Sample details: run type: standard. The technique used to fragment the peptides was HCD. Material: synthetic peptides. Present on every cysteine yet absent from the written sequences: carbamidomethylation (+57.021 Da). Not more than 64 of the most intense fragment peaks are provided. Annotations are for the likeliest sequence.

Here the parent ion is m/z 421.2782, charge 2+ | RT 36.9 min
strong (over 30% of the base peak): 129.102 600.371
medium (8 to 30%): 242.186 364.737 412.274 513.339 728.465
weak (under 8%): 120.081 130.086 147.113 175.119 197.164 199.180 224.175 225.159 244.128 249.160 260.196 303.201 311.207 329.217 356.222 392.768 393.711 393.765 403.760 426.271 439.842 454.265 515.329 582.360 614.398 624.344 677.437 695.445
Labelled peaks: 129.102 is y1-H2O | 130.086 is y1-NH3 | 147.113 is y1 | 224.175 is b2-H2O | 225.159 is b2-NH3 | 242.186 is b2 | 303.201 is y3 | 311.207 is b3-H2O | 329.217 is b3 | 356.222 is y7-NH3²⁺ | 364.737 is y7²⁺ | 412.274 is precursor-H2O²⁺ | 426.271 is b4 | 513.339 is y5 | 582.360 is y6-H2O | 600.371 is y6 | 677.437 is b7-H2O | 695.445 is b7 | 728.465 is y7
Best candidate: LKSPLGVK
Confidence: confident, 99%
Competing matches: none in contention
Mods: none
Theoretical neutral mass: 840.5433 Da
Precursor mass error: -1.7 ppm
Neutral mass: 840.542 Da